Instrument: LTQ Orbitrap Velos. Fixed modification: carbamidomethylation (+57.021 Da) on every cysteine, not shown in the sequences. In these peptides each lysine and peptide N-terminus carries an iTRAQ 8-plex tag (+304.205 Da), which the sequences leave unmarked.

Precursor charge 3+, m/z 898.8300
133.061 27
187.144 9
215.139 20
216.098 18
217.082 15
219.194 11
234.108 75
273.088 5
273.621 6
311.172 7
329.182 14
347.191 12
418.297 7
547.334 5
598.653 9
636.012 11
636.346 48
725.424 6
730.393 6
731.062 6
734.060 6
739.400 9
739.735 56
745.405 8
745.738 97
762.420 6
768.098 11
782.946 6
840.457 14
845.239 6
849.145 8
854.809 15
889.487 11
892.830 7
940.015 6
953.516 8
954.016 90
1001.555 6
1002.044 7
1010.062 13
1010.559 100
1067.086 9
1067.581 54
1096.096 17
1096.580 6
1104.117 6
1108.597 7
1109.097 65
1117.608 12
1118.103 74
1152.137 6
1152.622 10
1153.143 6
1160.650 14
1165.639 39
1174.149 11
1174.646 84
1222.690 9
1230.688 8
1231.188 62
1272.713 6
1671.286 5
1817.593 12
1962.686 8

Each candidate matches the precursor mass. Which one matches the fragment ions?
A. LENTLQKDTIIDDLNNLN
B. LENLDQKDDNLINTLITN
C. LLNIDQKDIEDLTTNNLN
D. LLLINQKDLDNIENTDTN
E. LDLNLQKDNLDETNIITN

Option B. Ion matches (b and y): 4 for A, 15 for B, 5 for C, 4 for D and 9 for E.

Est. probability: 0.99
Identified fragments: 133.061 y1, 187.144 int TL-28, 215.139 int TL, 216.098 y2-18, 217.082 y2-17, 234.108 y2, 329.182 y3-18, 347.191 y3, 418.297 b1, 547.334 b2, 725.424 b7^2, 782.946 b8^2, 840.457 b9^2, 889.487 b5, 892.830 p-18^3, 954.016 b11^2, 1001.555 b12-18^2, 1002.044 b12-17^2, 1010.559 b12^2, 1067.581 b13^2, 1109.097 b14-18^2, 1118.103 b14^2, 1165.639 b15-18^2, 1174.646 b15^2, 1222.690 b16-17^2, 1231.188 b16^2, 1272.713 b17-18^2